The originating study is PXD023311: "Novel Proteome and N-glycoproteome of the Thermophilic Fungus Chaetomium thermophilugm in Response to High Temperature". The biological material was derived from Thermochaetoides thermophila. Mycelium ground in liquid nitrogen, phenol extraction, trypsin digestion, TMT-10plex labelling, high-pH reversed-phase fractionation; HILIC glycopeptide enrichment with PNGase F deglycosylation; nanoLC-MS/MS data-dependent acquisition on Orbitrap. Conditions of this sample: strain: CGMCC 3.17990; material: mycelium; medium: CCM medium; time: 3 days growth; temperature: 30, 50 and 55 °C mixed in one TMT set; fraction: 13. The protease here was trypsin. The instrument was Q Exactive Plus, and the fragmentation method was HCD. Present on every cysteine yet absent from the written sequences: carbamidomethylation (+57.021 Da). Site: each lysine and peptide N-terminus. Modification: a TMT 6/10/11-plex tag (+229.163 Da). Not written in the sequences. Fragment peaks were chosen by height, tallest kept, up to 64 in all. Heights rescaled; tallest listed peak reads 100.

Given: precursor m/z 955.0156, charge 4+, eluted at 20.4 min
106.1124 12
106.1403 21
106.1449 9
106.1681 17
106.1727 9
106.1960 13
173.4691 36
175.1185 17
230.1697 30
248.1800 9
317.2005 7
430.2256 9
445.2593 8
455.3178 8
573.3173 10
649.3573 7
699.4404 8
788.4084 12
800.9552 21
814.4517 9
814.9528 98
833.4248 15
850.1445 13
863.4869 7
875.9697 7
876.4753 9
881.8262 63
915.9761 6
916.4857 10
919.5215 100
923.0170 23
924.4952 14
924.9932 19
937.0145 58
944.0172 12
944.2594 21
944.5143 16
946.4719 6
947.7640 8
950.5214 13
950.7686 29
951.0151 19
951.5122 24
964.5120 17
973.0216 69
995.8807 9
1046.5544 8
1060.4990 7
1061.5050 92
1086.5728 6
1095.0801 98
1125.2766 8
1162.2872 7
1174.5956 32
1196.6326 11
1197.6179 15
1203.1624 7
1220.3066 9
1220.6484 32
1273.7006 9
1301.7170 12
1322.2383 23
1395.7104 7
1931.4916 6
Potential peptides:
  SQQSQASDLPKPFPPPIQPTPQRPASNFAAR: 0.99
Modifications: only the fixed ones
Calculated monoisotopic mass: 3816.0477 Da
From protein: GYF domain-containing protein (CTHT_0064880, G0SG34)
Location: 1111-1141
Organism: Chaetomium thermophilum
Observed mass: 3816.033 Da
Marked peaks: 175.12 = y1, 230.17 = whole tag, 317.20 = b1, 445.26 = b2, 455.32 = PK internal, 573.32 = b3, 699.44 = PKPF internal, 788.41 = b5, 814.95 = b11 2+, 833.42 = y8, 863.49 = b12 2+, 875.97 = y16 2+, 876.48 = y16 2+ iso1, 881.83 = y22 3+, 915.98 = y17-NH3 2+, 916.49 = y17-NH3 2+ iso1, 919.52 = y23 3+, 924.50 = y17 2+, 924.99 = y17 2+ iso1, 937.01 = b13 2+, 946.47 = b7, 950.52 = precursor-H2O 4+, 950.77 = precursor-NH3 4+, 951.02 = precursor-NH3 4+ iso1, 964.51 = y18-NH3 2+, 973.02 = y18 2+, 1046.55 = y19 2+, 1061.51 = b8, 1086.57 = y20-NH3 2+, 1095.08 = y20 2+, 1174.60 = b9, 1196.63 = y11-H2O, 1197.62 = y11-NH3, 1203.16 = b18 2+, 1273.70 = y21 2+, 1322.24 = y22 2+, 1395.71 = y13-NH3